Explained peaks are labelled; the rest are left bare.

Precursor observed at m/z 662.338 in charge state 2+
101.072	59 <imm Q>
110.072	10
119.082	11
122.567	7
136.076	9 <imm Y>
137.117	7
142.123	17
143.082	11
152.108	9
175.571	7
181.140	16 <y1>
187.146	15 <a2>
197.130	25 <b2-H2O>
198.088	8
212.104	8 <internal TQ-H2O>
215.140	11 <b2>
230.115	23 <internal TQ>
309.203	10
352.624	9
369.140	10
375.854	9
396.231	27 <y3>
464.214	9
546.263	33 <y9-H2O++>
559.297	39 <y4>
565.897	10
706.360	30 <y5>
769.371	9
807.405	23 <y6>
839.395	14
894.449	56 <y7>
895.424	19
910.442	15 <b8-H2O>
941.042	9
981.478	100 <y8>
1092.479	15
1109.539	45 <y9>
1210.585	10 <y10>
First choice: LTQSSTFYSQR(+6)
Est. probability: 99%
Other candidates: none in contention
Theoretical neutral mass: 1322.6562 Da | From protein: Mitochondrial inner membrane m-AAA protease component paraplegin (SPG7, Q9UQ90) | Location: 498-508 | Precursor neutral mass: 1322.661 Da

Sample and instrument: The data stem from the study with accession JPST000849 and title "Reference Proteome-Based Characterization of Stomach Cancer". The biological source of the sample is Homo sapiens. Digested with trypsin. Acquired on Q Exactive with HCD.